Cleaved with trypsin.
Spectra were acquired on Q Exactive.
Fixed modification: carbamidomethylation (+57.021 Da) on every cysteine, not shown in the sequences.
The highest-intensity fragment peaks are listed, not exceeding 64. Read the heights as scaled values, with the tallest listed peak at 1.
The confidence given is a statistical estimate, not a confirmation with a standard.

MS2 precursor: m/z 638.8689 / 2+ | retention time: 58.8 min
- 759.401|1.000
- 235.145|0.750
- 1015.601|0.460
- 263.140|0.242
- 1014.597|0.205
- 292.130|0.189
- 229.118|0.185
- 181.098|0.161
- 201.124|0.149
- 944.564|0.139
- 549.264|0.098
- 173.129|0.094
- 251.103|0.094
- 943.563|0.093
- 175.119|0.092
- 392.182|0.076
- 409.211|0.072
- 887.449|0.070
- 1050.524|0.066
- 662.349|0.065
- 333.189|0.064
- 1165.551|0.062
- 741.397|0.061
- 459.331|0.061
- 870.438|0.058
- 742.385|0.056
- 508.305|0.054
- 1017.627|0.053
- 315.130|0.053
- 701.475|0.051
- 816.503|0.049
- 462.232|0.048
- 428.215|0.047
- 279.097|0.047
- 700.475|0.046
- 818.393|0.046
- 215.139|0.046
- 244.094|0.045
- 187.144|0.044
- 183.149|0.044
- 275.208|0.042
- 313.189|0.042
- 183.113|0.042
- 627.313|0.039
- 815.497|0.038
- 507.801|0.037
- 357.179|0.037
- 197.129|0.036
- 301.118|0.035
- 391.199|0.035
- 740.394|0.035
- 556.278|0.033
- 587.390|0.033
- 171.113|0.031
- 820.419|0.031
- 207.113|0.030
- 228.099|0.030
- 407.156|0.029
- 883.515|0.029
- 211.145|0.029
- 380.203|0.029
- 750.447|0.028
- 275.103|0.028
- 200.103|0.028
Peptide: YVAGADLQALKK
Estimated confidence: almost certain
Modified residues: none
Precursor error: +3.6 ppm
Explained intensity: 31%
Bonds covered: 8 of 11
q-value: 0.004
Neutral mass: 1275.723 Da
Peptide ends: one end was not made by the enzyme
Residues the ladder does not order: Y1-V2, A9-L10
Fragment ions:
y2: 275.208
y4: 459.331
y5: 587.390
y6: 700.475
y7: 815.497
y9: 943.563
y10: 1014.597
y10^2: 507.801
b2: 263.140
b4: 391.199
b5: 462.232
a2: 235.145
internal AGA: 200.103
internal GAD: 244.094
internal LQA: 313.189
internal AGAD: 315.130
internal DLQ: 357.179
internal ADLQ: 428.215